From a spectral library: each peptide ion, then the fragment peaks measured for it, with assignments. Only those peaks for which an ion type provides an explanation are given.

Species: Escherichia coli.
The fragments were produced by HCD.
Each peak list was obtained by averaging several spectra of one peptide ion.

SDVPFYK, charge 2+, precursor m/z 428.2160
120.081 11 imm. F
129.102 31 y1-18
130.087 17 y1-17
136.076 20 imm. Y
147.113 30 y1
175.072 40 a2
197.129 7 int VP
203.066 55 b2
217.134 49 int PF-28
245.128 84 int PF
277.653 9 y4^2
292.165 13 y2-18
310.176 100 y2
344.197 7 int VPF
408.192 22 int PFY
409.190 5 int PFY M+1
457.245 28 y3
554.298 90 y4
653.366 15 y5
Probability correct: 0.99

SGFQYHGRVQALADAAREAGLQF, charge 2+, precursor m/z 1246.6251
720.310 5 b6
914.964 7 b17^2
933.438 4 b8
955.495 4 y18^2
962.505 100 y9
979.481 9 b18^2
1015.480 5 b9-17
1035.005 5 b20-17^2
1077.536 7 y10
1091.551 4 b21-17^2
1100.072 4 b21^2
1155.566 6 b22-17^2
1160.559 4 b10
1164.090 12 b22^2
1231.606 7 b11
1232.593 4 b11 M+1
1238.124 69 precursor-17^2
1332.686 5 y13
1344.694 5 b12
1415.739 4 b13
1530.744 76 b14
1559.802 5 y15
1755.925 5 y17-17
Probability correct: 0.99